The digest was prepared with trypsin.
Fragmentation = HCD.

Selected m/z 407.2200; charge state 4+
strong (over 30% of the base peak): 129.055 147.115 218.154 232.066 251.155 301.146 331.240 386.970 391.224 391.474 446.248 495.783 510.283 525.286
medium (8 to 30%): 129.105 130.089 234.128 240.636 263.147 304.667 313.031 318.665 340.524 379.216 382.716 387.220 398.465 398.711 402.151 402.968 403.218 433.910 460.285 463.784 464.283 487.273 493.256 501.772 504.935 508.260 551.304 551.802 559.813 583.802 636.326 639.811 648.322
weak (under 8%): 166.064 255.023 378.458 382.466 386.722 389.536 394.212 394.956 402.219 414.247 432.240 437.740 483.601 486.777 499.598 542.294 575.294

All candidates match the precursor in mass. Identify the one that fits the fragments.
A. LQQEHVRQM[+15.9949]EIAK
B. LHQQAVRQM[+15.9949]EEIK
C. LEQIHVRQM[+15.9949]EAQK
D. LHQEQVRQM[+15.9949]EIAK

Answer: D

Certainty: 0.99
Assigned peaks:
- 495.783: y8 2+
- 446.248: b7 2+
- 218.154: y2
- 391.224: precursor-CH4SO 4+
- 251.155: b2
- 510.283: b8 2+
- 391.474: precursor-CH4SO 4+ iso1
- 147.115: y1
- 331.240: y3
- 508.260: b4
- 129.105: y1-H2O
- 648.322: b10 2+
- 559.813: y9 2+
- 487.273: y8-NH3 2+
- 379.216: b3
- 318.665: b5 2+
- 583.802: b9 2+
- 504.935: y12 3+
- 551.304: y9-NH3 2+
- 460.285: y4
- 639.811: b10-NH3 2+
- 501.772: b8-NH3 2+
- 636.326: b5
- 130.089: y1-NH3
- 340.524: b8 3+
- 402.968: precursor-NH3 4+
- 463.784: y8-CH4SO 2+
- 437.740: b7-NH3 2+
- 389.536: b9 3+
- 486.777: y8-H2O 2+